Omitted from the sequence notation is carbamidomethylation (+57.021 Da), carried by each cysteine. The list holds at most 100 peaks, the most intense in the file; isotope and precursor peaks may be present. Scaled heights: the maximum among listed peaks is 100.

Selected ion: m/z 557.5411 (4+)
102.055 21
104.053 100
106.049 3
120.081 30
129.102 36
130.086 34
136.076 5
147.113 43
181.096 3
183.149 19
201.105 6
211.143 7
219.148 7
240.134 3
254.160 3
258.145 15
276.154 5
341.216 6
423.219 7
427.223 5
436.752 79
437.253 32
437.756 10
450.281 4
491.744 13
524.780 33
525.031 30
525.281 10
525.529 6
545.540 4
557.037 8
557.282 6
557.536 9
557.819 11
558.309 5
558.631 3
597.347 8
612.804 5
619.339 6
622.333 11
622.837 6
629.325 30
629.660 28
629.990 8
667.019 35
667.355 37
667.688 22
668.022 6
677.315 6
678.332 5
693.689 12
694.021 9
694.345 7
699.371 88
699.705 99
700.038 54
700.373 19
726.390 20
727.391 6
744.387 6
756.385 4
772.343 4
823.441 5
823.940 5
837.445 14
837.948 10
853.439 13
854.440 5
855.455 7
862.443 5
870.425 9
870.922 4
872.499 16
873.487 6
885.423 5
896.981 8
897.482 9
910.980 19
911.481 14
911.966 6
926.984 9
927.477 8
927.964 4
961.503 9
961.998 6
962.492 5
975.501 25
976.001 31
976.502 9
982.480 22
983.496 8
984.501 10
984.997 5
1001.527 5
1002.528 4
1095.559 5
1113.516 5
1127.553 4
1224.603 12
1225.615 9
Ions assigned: y(1)+ 147.113 | y(2)+ 276.154 | y(3)+ 423.219 | y(5)+ 619.339 | y(7)+ 872.499 | y(7)++ 436.752 | y(8)+ 1001.527 | y(10)++ 622.333 | y(12)++ 744.387 | y(15)+++ 629.325 | y(16)+++ 667.019 | y(17)+++ 699.371 | y(17)++++ 524.780 | b(8)+ 984.501 | b(9)+ 1113.516 | b(11)++ 678.332 | b(14)++ 853.439 | b(17)+++ 694.345 | y(1)-H2O+ 129.102 | y(1)-NH3+ 130.086 | y(2)-H2O+ 258.145 | y(7)-NH3+ 855.455 | a(2)+ 201.105 | precursor++++ 557.536 | int PI-CO 183.149 | int PI 211.143 | int PR 254.160 | int PRPV 450.281 | int PRPVF 597.347 | int PRPVFE 726.390 | imm E 102.055 | imm M 104.053 | imm F 120.081 | y(7)++ 13C 437.253 | y(7)++ 13C2 437.756 | y(17)++++ 13C 525.031 | y(17)++++ 13C2 525.281 | y(17)++++ 13C3 525.529 | y(10)++ 13C 622.837 | y(15)+++ 13C 629.660 | y(15)+++ 13C2 629.990 | y(16)+++ 13C 667.355 | y(16)+++ 13C2 667.688 | y(16)+++ 13C3 668.022 | y(17)+++ 13C 699.705 | y(17)+++ 13C2 700.038 | y(17)+++ 13C3 700.373 | int PRPVFE 13C 727.391 | y(8)+ 13C 1002.528
Putative peptide: MPILREEDEIEPRPVFEK - confident
Calculated mass: 2226.1355 Da
Mass error: -0.1 ppm
Matched intensity: 72%
Cleavages seen: 13 of 17
Protein: Ciliogenesis-associated TTC17-interacting protein (CATIP, Q7Z7H3)
Precursor neutral mass: 2226.135 Da
Order not shown by the fragments: L4-E6, E7-D8, P12-R13

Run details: The sample comes from Homo sapiens. Sample conditions: material: ejaculated spermatozoa. Proteins were cut into peptides with trypsin. The fragmentation method was HCD.